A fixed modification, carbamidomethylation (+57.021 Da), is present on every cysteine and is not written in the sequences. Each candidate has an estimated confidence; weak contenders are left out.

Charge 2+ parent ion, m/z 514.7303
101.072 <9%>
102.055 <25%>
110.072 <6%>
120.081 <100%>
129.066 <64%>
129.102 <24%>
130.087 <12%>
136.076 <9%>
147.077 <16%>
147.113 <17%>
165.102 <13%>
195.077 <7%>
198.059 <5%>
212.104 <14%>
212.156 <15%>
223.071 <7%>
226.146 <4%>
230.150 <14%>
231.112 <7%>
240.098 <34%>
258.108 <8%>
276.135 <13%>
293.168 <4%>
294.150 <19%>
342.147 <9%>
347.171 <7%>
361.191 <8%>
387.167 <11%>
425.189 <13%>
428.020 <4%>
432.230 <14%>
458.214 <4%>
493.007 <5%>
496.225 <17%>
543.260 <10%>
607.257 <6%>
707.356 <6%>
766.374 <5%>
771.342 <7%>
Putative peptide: EQFQAMM(+15.99)K
How sure: 95%
Lower-ranked matches: EQFQAM(+15.99)MK (prob. 5%)
Localization is not certain.
Modifications: oxidation on M7; Formula: C43H69N11O14S2; Error: -0.6 ppm; Share of listed intensity explained: 64%; Backbone bonds with an ion: 5 of 7; Protein's organism: Cupriavidus necator; Neutral mass: 1027.446 Da; Order taken from the database: E1-Q2, F3-Q4
Ions assigned (first sequence): {"101.072": "imm. Q", "102.055": "a(1)", "120.081": "imm. F", "129.102": "y(1)-H2O", "130.087": "y(1)-NH3", "147.113": "y(1)", "230.150": "y(2)-CH4SO", "240.098": "b(2)-H2O", "258.108": "b(2)", "276.135": "y(2)-H2O", "294.150": "y(2)", "347.171": "int FQA", "361.191": "y(3)-CH4SO", "387.167": "b(3)-H2O", "425.189": "y(3)", "432.230": "y(4)-CH4SO", "496.225": "y(4)", "607.257": "y(5)-NH3", "707.356": "y(6)-CH4SO", "771.342": "y(6)"}

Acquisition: Species: Cupriavidus necator H16. Sample details: strain: Re2058/pCB113 (derived from H16); material: promoter pull-down eluate from crude protein extract; medium: mineral salts medium with canola oil and urea; treatment: promoter DNA pull-down. The digesting enzyme was trypsin. Instrument | Q Exactive HF. Processing: isotope clusters collapsed and converted to charge 1; other peaks left as measured.